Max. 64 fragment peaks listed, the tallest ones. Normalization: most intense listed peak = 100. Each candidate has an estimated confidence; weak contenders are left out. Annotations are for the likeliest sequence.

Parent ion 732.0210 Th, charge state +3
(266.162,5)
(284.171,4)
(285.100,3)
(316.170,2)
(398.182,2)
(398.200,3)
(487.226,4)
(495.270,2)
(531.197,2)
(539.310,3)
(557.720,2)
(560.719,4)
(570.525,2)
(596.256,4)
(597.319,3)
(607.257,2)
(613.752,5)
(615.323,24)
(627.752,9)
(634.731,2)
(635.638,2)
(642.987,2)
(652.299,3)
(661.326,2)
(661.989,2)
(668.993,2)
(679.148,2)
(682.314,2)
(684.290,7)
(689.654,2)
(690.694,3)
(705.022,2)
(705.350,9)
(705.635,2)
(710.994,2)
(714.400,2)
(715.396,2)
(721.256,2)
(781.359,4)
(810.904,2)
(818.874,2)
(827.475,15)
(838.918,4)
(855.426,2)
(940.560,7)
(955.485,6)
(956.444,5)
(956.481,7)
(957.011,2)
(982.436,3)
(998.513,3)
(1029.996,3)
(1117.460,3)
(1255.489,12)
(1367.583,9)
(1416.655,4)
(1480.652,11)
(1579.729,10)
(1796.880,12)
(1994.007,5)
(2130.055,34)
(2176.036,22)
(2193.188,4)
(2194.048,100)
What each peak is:
  284.17 y2 +HK
  615.32 y5 +PFS
  714.40 y6 +V
  827.48 y7 +L
  940.56 y8 +I
  539.31 y9(2+) +H
  855.43 y15(2+)
  1796.88 y16 +S
  955.49 y17(2+) +I
  285.10 b2 +HM[Oxidation]
  398.18 b3 +I
  1117.46 b10
  627.75 b11(2+) +H
  1367.58 b12 +I
  684.29 b12(2+)
  1480.65 b13 +L
  1579.73 b14 +V
  266.16 y2-18
  597.32 y5-18
  781.36 b14-18(2+)
  2194.05 p
Top hit: HM[Oxidation]ISGAC[Carbamidomethyl]TENHILVPFSHK, secure
Mods: oxidation on M2 and carbamidomethylation on C7; Molecular formula: C95H148N28O28S2; Precursor mass error: -2.2 ppm; Backbone bonds with an ion: 9 of 18; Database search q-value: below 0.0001; Observed mass: 2193.041 Da; Residues whose order the peaks leave open: H1-M2, G5-N10, P15-S17, H18-K19

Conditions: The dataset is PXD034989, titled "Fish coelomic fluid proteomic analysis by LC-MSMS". The protease here was trypsin. The mass spectrometer used for acquisition was timsTOF Pro.